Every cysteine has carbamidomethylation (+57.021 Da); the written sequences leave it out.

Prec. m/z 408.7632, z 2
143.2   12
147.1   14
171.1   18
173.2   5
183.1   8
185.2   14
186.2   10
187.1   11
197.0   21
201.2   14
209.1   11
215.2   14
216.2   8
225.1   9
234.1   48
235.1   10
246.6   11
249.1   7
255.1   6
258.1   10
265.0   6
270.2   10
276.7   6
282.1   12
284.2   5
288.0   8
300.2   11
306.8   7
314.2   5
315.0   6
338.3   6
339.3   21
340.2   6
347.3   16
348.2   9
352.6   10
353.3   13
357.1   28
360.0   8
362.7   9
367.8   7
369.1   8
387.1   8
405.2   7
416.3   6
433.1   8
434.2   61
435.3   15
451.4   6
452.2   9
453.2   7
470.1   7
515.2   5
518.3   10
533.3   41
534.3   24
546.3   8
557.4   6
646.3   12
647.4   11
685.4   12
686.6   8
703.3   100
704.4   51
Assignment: LGIVSLSK (99%)
Modified residues: none; Chemical formula: C37H69N9O11; Explained intensity: 45%; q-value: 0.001; Source protein: LD-carboxypeptidase (HMPREF0389_00573, D6GSL5); Location: 6-13; Species: Filifactor alocis; Measured neutral mass: 815.512 Da; Residues whose order the peaks leave open: none
Peaks accounted for:
143.2   12 (?)
147.1   14 (y1)
171.1   18 (b2)
173.2   5 (?)
183.1   8 (?)
185.2   14 (?)
186.2   10 (?)
187.1   11 (?)
197.0   21 (?)
201.2   14 (?)
209.1   11 (?)
215.2   14 (?)
216.2   8 (?)
225.1   9 (?)
234.1   48 (y2)
235.1   10 (?)
246.6   11 (?)
249.1   7 (?)
255.1   6 (?)
258.1   10 (?)
265.0   6 (?)
270.2   10 (?)
276.7   6 (?)
282.1   12 (?)
284.2   5 (b3)
288.0   8 (?)
300.2   11 (?)
306.8   7 (?)
314.2   5 (?)
315.0   6 (?)
338.3   6 (?)
339.3   21 (?)
340.2   6 (?)
347.3   16 (y3)
348.2   9 (?)
352.6   10 (?)
353.3   13 (?)
357.1   28 (?)
360.0   8 (?)
362.7   9 (?)
367.8   7 (?)
369.1   8 (?)
387.1   8 (?)
405.2   7 (?)
416.3   6 (y4-H2O)
433.1   8 (?)
434.2   61 (y4)
435.3   15 (y4 M+1)
451.4   6 (?)
452.2   9 (b5-H2O)
453.2   7 (?)
470.1   7 (?)
515.2   5 (y5-H2O)
518.3   10 (?)
533.3   41 (y5)
534.3   24 (?)
546.3   8 (?)
557.4   6 (?)
646.3   12 (y6)
647.4   11 (?)
685.4   12 (?)
686.6   8 (?)
703.3   100 (y7)
704.4   51 (y7 M+1)

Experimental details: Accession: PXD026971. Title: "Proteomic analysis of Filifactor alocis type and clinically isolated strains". Source species: Filifactor alocis. Sample conditions: material: cells; medium: fastidious anaerobe agar; time: 3 days; extract: tryptic digest (PreOmics iST). The peptides come from proteins digested with trypsin. How were the spectra acquired? On Orbitrap Fusion, using HCD. Low-resolution MS/MS; allow 0.5 m/z on fragment masses.